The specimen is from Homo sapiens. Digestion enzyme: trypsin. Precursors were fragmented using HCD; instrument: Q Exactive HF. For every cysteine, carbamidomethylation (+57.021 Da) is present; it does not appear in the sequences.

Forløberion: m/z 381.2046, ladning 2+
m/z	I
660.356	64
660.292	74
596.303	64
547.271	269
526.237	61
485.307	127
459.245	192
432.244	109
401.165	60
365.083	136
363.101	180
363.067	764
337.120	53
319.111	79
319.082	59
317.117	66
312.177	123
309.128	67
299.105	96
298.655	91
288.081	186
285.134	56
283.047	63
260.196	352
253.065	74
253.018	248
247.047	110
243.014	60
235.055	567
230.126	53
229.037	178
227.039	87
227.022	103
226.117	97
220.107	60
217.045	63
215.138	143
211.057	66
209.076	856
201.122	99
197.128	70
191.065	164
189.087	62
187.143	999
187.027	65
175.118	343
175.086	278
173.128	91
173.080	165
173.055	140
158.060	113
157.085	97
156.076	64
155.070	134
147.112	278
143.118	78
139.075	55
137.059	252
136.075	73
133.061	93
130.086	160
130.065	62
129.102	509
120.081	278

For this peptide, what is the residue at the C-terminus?
Lysine [K].

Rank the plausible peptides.
TLDGDIK
Estimated confidence: 0.98

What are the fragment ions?
147.11 (y1) | 260.20 (y2) | 432.24 (y4) | 547.27 (y5) | 660.36 (y6) | 215.14 (b2) | 129.10 (y1-H2O) | 130.09 (y1-NH3) | 197.13 (b2-H2O) | 187.14 (a2) | 288.08 (internal DGD) | 401.17 (internal LDGD)